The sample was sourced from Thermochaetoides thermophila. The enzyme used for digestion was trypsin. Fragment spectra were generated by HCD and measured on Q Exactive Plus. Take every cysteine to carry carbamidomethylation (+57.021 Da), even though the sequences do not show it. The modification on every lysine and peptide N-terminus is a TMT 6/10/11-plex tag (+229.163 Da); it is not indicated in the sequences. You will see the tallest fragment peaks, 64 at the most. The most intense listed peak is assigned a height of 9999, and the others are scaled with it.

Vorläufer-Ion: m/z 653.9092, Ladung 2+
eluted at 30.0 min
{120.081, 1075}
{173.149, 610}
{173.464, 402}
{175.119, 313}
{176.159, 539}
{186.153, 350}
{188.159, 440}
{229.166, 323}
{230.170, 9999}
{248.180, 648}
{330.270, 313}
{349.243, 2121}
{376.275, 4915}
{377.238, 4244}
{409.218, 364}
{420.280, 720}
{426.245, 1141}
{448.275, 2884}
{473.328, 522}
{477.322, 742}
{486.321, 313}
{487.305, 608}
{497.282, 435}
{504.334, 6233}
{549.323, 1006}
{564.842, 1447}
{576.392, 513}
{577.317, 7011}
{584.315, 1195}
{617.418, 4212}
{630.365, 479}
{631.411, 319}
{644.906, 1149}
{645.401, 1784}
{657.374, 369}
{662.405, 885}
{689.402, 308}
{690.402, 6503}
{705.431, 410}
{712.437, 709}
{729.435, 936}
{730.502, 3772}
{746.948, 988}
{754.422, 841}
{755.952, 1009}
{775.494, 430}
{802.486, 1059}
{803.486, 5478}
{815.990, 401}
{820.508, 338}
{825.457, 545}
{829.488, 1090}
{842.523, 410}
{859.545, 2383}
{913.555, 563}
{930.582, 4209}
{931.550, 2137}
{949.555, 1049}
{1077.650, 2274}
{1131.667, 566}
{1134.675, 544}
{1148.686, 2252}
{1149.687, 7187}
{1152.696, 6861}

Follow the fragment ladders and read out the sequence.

The 2+ precursor at m/z 653.9092 corresponds to a neutral mass of 1305.804 Da.

Take water plus a proton (19.018) as the start and read the y series from the C-terminus:
y1 376.275: +357.257 = K(+229.16)
y2 504.334: +128.059 = Q
y3 617.418: +113.084 = L/I
y4 730.502: +113.084 = L/I
y5 859.545: +129.043 = E
y6 930.582: +71.037 = A
From the last y ion to the whole peptide (MH+): 376.23 = F with the terminal +229.16

Start at 1.007 (a proton) and follow the b series from the N-terminus:
b1 377.238: +376.231 = F with the terminal +229.16
b2 448.275: +71.037 = A
b3 577.317: +129.042 = E
b4 690.402: +113.085 = L/I
b5 803.486: +113.084 = L/I
b6 931.550: +128.064 = Q
What remains between the final b ion and the whole peptide (MH+, less water)? 357.25 = K(+229.16)

The matched peptide is FAELIQK, calculated mass 1305.806 Da. These steps cannot tell L from I.

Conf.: near certain, 99%
Annotation:
whole tag: 230.17
b3: 577.32
b4: 690.40
y2: 504.33
b5: 803.49
y1: 376.28
b1: 377.24
y3: 617.42
y6: 930.58
y4: 730.50
b2: 448.28
y5: 859.55
b6: 931.55
a1: 349.24
precursor-NH3^2+: 645.40
precursor-H2O^2+: 644.91
F immonium: 120.08
a3: 549.32
a4: 662.41
a2: 420.28
y2-NH3: 487.31
y6-NH3: 913.56
a5: 775.49
y5-NH3: 842.52
y2-H2O: 486.32
Likely interfering peptide: ALESVIAIEPEVTK, 3+, precursor 653.06. Ions: y2 477.32, y3 576.39, b4 630.37, y4 705.43, b5 729.44, y5 802.49